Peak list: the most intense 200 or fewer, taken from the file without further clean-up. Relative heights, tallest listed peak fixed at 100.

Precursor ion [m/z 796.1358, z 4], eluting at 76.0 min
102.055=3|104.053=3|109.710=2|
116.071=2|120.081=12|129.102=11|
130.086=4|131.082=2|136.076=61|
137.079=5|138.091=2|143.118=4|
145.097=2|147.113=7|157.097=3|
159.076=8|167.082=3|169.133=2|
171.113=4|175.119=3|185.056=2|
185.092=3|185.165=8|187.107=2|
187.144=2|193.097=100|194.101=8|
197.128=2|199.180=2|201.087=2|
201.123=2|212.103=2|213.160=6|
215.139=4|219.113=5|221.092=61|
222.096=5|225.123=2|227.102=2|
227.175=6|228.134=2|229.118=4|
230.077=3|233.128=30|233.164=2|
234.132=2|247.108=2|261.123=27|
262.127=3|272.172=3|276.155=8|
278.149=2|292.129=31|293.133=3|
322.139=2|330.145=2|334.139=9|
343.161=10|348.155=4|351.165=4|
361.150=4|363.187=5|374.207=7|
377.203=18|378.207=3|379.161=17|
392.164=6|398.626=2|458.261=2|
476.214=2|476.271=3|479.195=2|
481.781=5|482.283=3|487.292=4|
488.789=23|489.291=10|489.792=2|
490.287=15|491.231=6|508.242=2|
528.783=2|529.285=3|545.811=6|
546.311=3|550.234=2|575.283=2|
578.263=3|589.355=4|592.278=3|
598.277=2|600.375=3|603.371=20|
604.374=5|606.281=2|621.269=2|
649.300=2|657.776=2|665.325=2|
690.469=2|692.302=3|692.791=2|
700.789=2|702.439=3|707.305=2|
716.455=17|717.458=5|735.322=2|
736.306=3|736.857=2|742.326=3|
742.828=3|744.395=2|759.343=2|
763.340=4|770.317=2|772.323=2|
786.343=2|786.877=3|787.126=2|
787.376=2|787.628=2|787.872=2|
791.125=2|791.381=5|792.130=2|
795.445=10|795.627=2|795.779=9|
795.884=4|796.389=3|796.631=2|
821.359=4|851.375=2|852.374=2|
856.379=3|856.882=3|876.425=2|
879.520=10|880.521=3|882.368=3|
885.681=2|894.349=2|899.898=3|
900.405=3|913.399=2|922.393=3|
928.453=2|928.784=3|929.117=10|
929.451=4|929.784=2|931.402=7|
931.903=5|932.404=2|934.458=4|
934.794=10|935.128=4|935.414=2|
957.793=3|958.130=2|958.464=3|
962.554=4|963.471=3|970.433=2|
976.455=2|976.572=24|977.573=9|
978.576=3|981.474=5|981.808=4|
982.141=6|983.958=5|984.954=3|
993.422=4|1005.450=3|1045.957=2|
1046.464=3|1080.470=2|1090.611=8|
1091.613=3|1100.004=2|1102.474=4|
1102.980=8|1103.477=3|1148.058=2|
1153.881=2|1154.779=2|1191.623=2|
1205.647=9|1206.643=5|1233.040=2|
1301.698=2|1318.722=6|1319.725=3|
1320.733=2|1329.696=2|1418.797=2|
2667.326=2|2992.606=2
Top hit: GYASPYM[Oxidation]VTDSDKM[Oxidation]EAVLDNPYILITDK
Match confidence: fairly confident
Could also be: -
PTMs: oxidation on M7 and oxidation on M14
Calculated monoisotopic mass: 3180.4883 Da
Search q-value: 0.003
Neutral mass: 3180.514 Da
Stretches of unproven order: G1-Y2, Y6-L18, D19-N20, P21-Y22, T26-D27
Explained peaks: 102.06 Imm-E, 104.05 Imm-M, 129.10 y1-H2O, 130.09 y1-NH3, 136.08 Imm-Y, 137.08 Imm-Y iso1, 147.11 y1, 193.10 a2, 194.10 a2 iso1, 221.09 b2, 222.10 b2 iso1, 292.13 b3, 293.13 b3 iso1, 322.14 int(YAS), 330.15 int(SPY-H2O), 343.16 int(LDN), 348.16 int(SPY), 351.17 a4, 361.15 b4-H2O, 363.19 y3, 374.21 int(PYI), 379.16 b4, 458.26 y4-H2O, 476.21 b5, 476.27 y4, 481.78 y8++, 482.28 y8++ iso1, 487.29 int(PYIL), 589.36 y5, 600.38 int(PYILI), 621.27 b6-H2O, 702.44 y6, 707.31 b13-H2O++, 962.55 y8, 1191.62 y10

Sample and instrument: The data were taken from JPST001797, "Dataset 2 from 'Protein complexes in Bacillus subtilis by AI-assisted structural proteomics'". The sample was taken from Bacillus subtilis subsp. subtilis str. 168. Conditions of this sample: strain: 168; material: cell debris (insoluble fraction); treatment: in-cell crosslinking with DSSO; fraction: SCX 1, SEC 6. The digestion used trypsin. Measured on Q Exactive HF.